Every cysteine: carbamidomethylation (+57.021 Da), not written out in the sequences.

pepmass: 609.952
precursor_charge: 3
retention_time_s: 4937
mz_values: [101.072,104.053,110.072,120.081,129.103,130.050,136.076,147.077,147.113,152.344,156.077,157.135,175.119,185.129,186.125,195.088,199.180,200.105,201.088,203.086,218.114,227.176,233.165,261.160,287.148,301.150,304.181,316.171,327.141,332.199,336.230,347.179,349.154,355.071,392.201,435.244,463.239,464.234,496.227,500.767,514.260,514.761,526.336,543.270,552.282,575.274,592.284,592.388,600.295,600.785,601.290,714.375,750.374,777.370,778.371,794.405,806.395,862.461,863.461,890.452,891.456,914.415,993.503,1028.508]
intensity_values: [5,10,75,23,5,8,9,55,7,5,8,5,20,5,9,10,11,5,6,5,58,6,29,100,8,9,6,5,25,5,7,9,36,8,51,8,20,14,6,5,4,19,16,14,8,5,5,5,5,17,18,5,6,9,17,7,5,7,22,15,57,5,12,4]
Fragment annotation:
175.119,y1
464.234,y4
601.290,y5
301.150,y5++
714.375,y6
575.274,y10++
186.125,a2
104.053,imm. M
110.072,imm. H
120.081,imm. F
Proposed sequence: NVDHVNCGFALHGMTR 90%
Molecular formula: C76H118N26O23S2; Share of listed intensity explained: 19%; Bond coverage: 5 of 15; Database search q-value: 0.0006; Protein match: Carrier domain-containing protein (LOC420486, A0A8V0XKA1); Measured neutral mass: 1826.834 Da; Residues the ladder does not order: N1-N6, C7-A10, G13-T15

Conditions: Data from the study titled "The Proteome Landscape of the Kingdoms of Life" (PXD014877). Conditions of this sample: organism: Gallus gallus; fraction: high-pH fraction 7. Proteolytic enzyme: trypsin. MS/MS on Q Exactive, fragmentation by HCD.